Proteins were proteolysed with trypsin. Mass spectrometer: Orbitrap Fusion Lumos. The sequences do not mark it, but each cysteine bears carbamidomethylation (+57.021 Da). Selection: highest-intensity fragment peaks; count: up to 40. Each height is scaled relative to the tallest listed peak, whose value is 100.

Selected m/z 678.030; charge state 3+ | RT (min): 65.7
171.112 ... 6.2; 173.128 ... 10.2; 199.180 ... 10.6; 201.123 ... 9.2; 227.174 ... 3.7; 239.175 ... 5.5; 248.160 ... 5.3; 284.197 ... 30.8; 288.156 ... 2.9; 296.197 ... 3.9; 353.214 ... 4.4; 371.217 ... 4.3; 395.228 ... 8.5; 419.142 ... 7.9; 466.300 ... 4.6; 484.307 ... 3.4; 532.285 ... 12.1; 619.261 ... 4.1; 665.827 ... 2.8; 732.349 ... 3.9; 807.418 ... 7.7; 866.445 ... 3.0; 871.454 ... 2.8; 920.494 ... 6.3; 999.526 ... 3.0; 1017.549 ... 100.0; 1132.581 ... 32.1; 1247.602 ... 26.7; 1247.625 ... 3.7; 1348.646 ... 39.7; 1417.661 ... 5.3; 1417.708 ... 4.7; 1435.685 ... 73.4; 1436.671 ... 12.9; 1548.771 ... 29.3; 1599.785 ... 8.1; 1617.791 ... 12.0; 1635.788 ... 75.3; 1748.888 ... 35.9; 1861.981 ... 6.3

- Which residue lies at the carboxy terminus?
  Lysine (K).

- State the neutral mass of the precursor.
  Result 2031.068 Da; calc: (m/z − 1.00728) × 3.

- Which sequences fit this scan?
  1. GLIISLSTDDPLQFHFTK (prob. 0.99)

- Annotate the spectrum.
  b2 = 171.112; int IS-CO = 173.128; int LI-CO = 199.180; int IS = 201.123; int LI = 227.174; y2 = 248.160; b3 = 284.197; int SLS = 288.156; y3 = 395.228; int STDD = 419.142; b5-H2O = 466.300; b5 = 484.307; y4 = 532.285; y11-H2O²⁺ = 665.827; y6 = 807.418; y15-NH3²⁺ = 866.445; y7 = 920.494; y8-H2O = 999.526; y8 = 1017.549; y9 = 1132.581; y10 = 1247.602; y11 = 1348.646; y12-H2O = 1417.661; y12 = 1435.685; y13 = 1548.771; y14-H2O = 1617.791; y14 = 1635.788; y15 = 1748.888; y16 = 1861.981